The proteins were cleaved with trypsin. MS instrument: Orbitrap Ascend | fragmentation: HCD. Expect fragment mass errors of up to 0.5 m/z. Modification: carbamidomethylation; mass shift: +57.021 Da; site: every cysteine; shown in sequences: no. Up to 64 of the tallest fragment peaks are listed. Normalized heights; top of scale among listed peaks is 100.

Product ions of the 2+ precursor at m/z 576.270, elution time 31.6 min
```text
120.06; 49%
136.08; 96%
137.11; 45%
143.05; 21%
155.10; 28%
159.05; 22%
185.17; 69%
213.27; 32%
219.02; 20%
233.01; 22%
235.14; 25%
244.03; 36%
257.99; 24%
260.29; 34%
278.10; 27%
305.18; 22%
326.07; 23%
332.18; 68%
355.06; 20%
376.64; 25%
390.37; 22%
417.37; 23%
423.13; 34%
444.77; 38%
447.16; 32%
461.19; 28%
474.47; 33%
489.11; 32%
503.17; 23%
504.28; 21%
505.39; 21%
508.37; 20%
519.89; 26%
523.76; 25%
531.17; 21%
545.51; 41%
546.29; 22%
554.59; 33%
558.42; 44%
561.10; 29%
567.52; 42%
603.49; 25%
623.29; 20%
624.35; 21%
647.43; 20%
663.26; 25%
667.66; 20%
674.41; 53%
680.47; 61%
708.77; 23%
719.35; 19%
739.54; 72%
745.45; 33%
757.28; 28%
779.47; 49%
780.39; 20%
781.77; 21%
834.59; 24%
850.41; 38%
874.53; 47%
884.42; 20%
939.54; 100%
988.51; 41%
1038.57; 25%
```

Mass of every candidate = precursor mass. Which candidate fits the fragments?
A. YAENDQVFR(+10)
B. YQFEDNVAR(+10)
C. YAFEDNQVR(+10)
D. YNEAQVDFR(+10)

Pick D, YNEAQVDFR(+10).

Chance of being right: 0.99
Fragment matches:
imm. F 120.06
y1 185.17
b2 278.10
y2 332.18
y3 447.16
b4-NH3 461.19
y4 546.29
p-H2O++ 567.52
y5 674.41
y6 745.45
y7 874.53
y8 988.51